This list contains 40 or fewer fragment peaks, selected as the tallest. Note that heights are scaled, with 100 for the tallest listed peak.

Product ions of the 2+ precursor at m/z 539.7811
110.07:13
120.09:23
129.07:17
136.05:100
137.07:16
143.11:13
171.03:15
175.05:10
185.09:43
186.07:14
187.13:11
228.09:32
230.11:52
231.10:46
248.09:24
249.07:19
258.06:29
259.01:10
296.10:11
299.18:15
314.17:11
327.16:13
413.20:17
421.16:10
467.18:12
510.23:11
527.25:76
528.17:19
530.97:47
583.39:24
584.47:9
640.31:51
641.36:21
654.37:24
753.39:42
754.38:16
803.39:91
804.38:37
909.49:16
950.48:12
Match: QFYINVER[+10.0083] - confident, 99%
Modifications: a heavy SILAC label on R8
Formula: C43[13C]6H73N9[15N]4O14
Calculated monoisotopic mass: 1077.5483 Da
Mass error: -0.6 ppm
Intensity explained: 59%
Observed mass: 1077.548 Da
Residues the ladder does not order: none
Fragment assignments:
| m/z | ion |
|---|---|
| 185.09 | y1 +R[+10.0083] |
| 314.17 | y2 +E |
| 413.20 | y3 +V |
| 527.25 | y4 +N |
| 640.31 | y5 +I |
| 803.39 | y6 +Y |
| 950.48 | y7 +F |
| 296.10 | y2-H2O |
| 510.23 | y4-NH3 |
| 258.06 | b2-H2O |
| 421.16 | b3-H2O |
| 248.09 | a2 |
| 530.97 | parent-H2O^2 |
| 120.09 | imm. F |
| 136.05 | imm. Y |
| 528.17 | y4+i |
| 641.36 | y5+i |
| 804.38 | y6+i |

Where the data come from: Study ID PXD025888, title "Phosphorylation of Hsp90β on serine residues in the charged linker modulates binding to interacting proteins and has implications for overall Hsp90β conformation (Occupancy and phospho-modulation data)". The origin of the sample is Homo sapiens. The experiment used Orbitrap Fusion as its mass spectrometer. Fragment tolerance: 0.5 m/z.